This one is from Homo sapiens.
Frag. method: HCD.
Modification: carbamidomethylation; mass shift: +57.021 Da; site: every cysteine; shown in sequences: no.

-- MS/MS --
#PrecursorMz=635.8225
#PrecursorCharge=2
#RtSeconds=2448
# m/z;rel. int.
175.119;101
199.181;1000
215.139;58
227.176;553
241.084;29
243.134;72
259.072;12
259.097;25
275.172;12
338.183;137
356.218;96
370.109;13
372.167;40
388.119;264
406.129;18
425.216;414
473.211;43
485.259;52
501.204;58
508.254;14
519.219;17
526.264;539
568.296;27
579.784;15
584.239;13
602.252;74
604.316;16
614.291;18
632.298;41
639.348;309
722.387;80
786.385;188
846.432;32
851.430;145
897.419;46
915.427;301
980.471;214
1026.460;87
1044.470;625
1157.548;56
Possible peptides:
1. LLEEM[+15.9949]LTSYR (99%)
Mods: oxidation on M5 | Precursor error: +2.3 ppm | Explained intensity: 94% | Backbone bonds with an ion: 9 of 9 | Species: Homo sapiens | Observed mass: 1269.630 Da | Order not fixed by the main ion series: none
Peak assignments:
175.119 → y1
199.181 → a2
215.139 → int LT
227.176 → b2
243.134 → int LE
338.183 → y2
356.218 → b3
388.119 → int EEM[+15.9949]-H2O
406.129 → int EEM[+15.9949]
425.216 → y3
485.259 → b4
508.254 → y4-H2O
526.264 → y4
568.296 → b5-CH4SO
614.291 → b5-H2O
632.298 → b5
639.348 → y5
722.387 → y6-CH4SO
786.385 → y6
846.432 → b7
851.430 → y7-CH4SO
897.419 → y7-H2O
915.427 → y7
980.471 → y8-CH4SO
1026.460 → y8-H2O
1044.470 → y8
1157.548 → y9